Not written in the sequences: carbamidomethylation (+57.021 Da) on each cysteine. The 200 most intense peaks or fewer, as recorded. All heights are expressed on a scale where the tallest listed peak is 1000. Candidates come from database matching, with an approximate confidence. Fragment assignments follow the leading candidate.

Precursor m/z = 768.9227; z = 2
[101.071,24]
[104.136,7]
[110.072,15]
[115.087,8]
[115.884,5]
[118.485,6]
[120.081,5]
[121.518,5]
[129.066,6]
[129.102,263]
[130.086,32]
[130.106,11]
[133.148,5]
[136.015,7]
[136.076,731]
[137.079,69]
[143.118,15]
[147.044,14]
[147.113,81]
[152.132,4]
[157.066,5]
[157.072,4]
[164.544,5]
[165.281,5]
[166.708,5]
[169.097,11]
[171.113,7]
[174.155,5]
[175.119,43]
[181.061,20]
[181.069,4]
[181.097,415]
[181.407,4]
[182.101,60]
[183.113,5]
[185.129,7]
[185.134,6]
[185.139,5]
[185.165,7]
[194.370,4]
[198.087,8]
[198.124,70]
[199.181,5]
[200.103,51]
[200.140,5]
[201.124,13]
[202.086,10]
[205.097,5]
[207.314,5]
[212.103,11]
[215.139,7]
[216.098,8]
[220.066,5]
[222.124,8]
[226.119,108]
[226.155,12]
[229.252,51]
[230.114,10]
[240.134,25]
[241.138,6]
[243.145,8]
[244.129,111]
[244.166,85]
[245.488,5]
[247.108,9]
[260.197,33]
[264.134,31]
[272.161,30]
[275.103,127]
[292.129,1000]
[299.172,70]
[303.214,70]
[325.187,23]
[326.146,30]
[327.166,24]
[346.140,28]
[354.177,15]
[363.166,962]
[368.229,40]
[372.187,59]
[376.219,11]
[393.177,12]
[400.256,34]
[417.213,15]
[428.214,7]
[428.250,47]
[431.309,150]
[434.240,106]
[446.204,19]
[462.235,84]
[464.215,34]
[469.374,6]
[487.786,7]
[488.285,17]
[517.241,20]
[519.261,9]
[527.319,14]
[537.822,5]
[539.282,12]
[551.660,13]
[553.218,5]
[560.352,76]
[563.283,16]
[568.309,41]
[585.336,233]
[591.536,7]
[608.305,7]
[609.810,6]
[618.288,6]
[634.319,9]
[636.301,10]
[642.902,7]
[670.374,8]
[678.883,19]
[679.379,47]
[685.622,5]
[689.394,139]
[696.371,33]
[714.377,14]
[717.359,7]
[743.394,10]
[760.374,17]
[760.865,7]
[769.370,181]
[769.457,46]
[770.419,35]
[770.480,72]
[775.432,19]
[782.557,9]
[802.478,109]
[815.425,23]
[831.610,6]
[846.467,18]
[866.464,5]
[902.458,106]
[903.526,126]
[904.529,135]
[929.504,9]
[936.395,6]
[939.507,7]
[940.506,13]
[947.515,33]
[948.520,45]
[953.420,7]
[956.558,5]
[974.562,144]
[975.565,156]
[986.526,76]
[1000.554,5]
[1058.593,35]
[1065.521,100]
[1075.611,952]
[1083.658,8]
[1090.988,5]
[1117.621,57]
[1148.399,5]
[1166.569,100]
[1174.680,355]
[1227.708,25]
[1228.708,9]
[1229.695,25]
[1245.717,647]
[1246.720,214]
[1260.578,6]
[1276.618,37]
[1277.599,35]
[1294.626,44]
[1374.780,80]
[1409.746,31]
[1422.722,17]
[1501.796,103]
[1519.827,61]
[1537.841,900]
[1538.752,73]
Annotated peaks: 101.07 (imm(Q)) | 129.10 (y1-H2O) | 130.09 (y1-NH3) | 130.11 (y1-H2O M+1) | 136.08 (imm(Y)) | 137.08 (imm(Y) M+1) | 143.12 (int(AV-CO)) | 147.11 (y1) | 171.11 (int(AV)) | 183.11 (int(VT-H2O)) | 200.10 (int(QA)) | 201.12 (int(VT)) | 215.14 (int(TL)) | 264.13 (a2) | 272.16 (int(AVT)) | 275.10 (b2-NH3) | 292.13 (b2) | 299.17 (int(QAV)) | 303.21 (y2) | 346.14 (b3-NH3) | 363.17 (b3) | 431.31 (y3) | 434.24 (a4) | 462.24 (b4) | 487.79 (y8^2) | 560.35 (y4) | 563.28 (b5) | 634.32 (b6) | 678.88 (y12-NH3^2) | 689.39 (y5) | 717.36 (b7-H2O) | 802.48 (y6) | 903.53 (y7) | 904.53 (y7 M+1) | 956.56 (y8-H2O) | 974.56 (y8) | 975.57 (y8 M+1) | 1058.59 (y9-NH3) | 1075.61 (y9) | 1174.68 (y10) | 1227.71 (y11-H2O) | 1228.71 (y11-H2O M+1) | 1245.72 (y11) | 1246.72 (y11 M+1)
What it could be: {"YQAVTATLEEKRK": "99%"}
Modifications: none; Precursor neutral mass: 1535.831 Da

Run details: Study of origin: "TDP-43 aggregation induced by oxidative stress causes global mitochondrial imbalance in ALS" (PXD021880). The specimen is from Mus musculus. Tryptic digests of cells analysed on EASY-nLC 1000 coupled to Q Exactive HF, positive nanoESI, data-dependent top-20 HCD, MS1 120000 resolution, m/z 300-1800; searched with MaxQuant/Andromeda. For digestion, trypsin was used. The instrument was Q Exactive HF. Fragment m/z values are singly charged equivalents where a charge could be assigned, and as recorded otherwise.